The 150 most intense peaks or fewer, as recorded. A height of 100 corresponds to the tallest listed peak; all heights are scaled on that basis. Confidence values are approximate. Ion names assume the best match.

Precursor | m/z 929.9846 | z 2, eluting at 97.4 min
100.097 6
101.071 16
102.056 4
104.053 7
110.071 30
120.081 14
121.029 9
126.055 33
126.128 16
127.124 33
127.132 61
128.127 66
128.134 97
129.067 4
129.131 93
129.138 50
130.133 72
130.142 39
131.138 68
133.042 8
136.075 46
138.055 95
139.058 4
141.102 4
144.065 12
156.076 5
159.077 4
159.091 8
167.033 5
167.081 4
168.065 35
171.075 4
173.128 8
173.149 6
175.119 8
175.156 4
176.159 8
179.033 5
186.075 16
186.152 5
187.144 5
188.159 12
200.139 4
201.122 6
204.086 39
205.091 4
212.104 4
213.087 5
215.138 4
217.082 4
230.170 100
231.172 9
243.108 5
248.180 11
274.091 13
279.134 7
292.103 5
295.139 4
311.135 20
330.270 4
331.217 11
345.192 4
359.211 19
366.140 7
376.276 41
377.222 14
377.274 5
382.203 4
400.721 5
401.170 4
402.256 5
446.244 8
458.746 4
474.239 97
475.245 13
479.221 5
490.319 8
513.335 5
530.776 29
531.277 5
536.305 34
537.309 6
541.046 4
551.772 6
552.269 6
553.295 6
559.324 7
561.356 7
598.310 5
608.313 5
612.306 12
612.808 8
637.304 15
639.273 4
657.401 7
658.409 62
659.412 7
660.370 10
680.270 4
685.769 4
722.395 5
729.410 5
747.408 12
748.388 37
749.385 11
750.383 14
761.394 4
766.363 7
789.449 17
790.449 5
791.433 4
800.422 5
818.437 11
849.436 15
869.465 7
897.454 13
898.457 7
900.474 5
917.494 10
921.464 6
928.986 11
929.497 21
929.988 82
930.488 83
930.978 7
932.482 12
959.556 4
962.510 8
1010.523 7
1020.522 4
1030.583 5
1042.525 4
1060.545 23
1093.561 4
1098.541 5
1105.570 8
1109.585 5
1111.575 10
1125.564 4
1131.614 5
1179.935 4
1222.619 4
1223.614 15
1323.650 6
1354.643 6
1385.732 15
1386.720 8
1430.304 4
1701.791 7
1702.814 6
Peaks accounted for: 376.276 -> y1, 536.305 -> y2, 748.388 -> y4, 849.436 -> y5, 962.510 -> y6, 1109.585 -> y7, 1385.732 -> y9, 359.211 -> b1, 474.239 -> b2, 637.304 -> b3, 750.383 -> b4, 897.454 -> b5, 1010.523 -> b6, 1111.575 -> b7, 1323.650 -> b9, 1093.561 -> b7-H2O, 331.217 -> a1, 446.244 -> a2, 722.395 -> a4, 869.465 -> a5, 921.464 -> precursor-NH3²⁺, 929.988 -> precursor²⁺, 537.309 -> int(YLFL), 102.056 -> Imm-E, 120.081 -> Imm-F, 133.042 -> Imm-C(cam), 136.075 -> Imm-Y, 230.170 -> whole tag, 126.128 -> tag reporter, 127.124 -> tag reporter, 127.132 -> tag reporter, 128.127 -> tag reporter, 128.134 -> tag reporter, 129.131 -> tag reporter, 129.138 -> tag reporter, 130.133 -> tag reporter, 130.142 -> tag reporter, 131.138 -> tag reporter, 231.172 -> whole tag+i, 475.245 -> b2+i, 749.385 -> y4+i, 898.457 -> b5+i, 930.488 -> precursor²⁺+i
Top hit: [TMT6plex]-EN[Deamidated]YLFLTPDC[Carbamidomethyl]K[TMT6plex]
Confidence: very high
Formula: C79[13C]8H133N15[15N]2O25S
Calculated mass: 1857.9588 Da
Error: -2.3 ppm
Intensity explained: 57%
Neutral mass: 1857.955 Da
Order taken from the database: P8-D9

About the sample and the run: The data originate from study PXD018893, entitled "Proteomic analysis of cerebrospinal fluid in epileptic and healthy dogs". Sample species: Canis lupus familiaris. The sample: material: cerebrospinal fluid. Proteins were proteolysed with trypsin. These spectra were measured on Q Exactive Plus.